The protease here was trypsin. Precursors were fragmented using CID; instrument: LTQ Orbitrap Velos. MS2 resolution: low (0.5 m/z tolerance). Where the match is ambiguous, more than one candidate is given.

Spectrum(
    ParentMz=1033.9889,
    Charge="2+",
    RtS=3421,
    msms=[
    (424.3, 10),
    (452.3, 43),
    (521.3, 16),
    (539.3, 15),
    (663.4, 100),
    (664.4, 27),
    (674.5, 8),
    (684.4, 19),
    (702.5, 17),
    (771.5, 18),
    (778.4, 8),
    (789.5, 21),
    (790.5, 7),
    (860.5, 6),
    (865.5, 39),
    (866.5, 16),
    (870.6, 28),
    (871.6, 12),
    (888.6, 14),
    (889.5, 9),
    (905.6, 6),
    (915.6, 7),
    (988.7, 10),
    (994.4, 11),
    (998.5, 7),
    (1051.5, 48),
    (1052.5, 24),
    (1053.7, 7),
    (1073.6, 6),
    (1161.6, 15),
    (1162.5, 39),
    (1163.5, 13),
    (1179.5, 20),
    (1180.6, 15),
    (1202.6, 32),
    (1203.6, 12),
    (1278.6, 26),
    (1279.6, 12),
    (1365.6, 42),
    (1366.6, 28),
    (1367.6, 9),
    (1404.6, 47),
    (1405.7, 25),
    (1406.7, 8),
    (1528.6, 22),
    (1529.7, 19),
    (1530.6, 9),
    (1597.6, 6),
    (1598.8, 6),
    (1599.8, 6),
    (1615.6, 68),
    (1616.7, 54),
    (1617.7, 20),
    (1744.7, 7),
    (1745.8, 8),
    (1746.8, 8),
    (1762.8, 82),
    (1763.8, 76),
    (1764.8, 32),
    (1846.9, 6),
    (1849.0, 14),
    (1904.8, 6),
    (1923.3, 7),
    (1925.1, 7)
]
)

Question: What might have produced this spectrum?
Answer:
#1 [iTRAQ8plex]-FSYSVQGESDTC[Carbamidomethyl]LGGR (0.99)

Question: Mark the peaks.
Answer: a1 at 424.3 | b1 at 452.3 | b2-H2O at 521.3 | b2 at 539.3 | y6 at 663.4 | y6 13C at 664.4 | b3-H2O at 684.4 | b3 at 702.5 | b4-H2O at 771.5 | y7 at 778.4 | b4 at 789.5 | b4 13C at 790.5 | a5 at 860.5 | y8 at 865.5 | y8 13C at 866.5 | b5-H2O at 870.6 | b5-H2O 13C at 871.6 | b5 at 888.6 | b5 13C at 889.5 | a6 at 988.7 | y9 at 994.4 | b6-H2O at 998.5 | y10 at 1051.5 | y10 13C at 1052.5 | b7 at 1073.6 | y11-H2O at 1161.6 | y11-NH3 at 1162.5 | y11-NH3 13C at 1163.5 | y11 at 1179.5 | y11 13C at 1180.6 | b8 at 1202.6 | b8 13C at 1203.6 | y12 at 1278.6 | y12 13C at 1279.6 | y13 at 1365.6 | y13 13C at 1366.6 | b10 at 1404.6 | b10 13C at 1405.7 | y14 at 1528.6 | y14 13C at 1529.7 | y15-H2O at 1597.6 | y15-H2O 13C at 1598.8 | y15 at 1615.6 | y15 13C at 1616.7

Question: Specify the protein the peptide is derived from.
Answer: BRCA2 and CDKN1A interacting protein (Bccip, D3ZB65, Rattus norvegicus), residues 320 to 335 (shared; other genes: 1).

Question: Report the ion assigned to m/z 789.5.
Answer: It is b4 at m/z 789.5: the first 4 residues (FSYS), charge 1+.

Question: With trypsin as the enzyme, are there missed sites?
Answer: None present.

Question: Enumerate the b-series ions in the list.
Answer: b1, b2, b3, b4, b5, b7, b8 and b10.